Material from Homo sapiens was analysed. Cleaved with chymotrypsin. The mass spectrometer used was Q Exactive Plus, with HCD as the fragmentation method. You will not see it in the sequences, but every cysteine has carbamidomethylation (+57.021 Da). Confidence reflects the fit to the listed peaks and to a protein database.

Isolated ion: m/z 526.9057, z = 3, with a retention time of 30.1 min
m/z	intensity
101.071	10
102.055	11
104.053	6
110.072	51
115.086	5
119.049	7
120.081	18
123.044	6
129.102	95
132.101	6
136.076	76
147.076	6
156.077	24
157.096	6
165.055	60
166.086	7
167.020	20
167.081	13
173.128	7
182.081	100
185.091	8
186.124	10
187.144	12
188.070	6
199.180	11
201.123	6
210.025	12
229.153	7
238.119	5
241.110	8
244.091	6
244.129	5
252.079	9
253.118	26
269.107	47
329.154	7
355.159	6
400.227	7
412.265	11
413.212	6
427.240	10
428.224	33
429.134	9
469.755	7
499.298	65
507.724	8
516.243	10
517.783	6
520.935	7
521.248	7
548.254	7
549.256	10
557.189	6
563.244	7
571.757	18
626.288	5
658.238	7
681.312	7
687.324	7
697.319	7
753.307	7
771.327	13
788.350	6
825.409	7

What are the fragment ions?
y1 +Y = 182.081, y2 +A = 253.118, b2 +MH = 269.107, b3 +C = 429.134, b4 +Q = 557.189, b5 +T = 658.238, b6 +L = 771.327, b8^2 +KD = 507.724, b9^2 +Q = 571.757, b6-18 = 753.307, b9-17^2 = 563.244, a2 = 241.110, imm(Q) = 101.071, imm(M) = 104.053, imm(H) = 110.072, imm(Y) = 136.076

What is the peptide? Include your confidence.
- MHCQTLKDQPSAY, probability 99%

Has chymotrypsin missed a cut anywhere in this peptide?
1, namely after L6.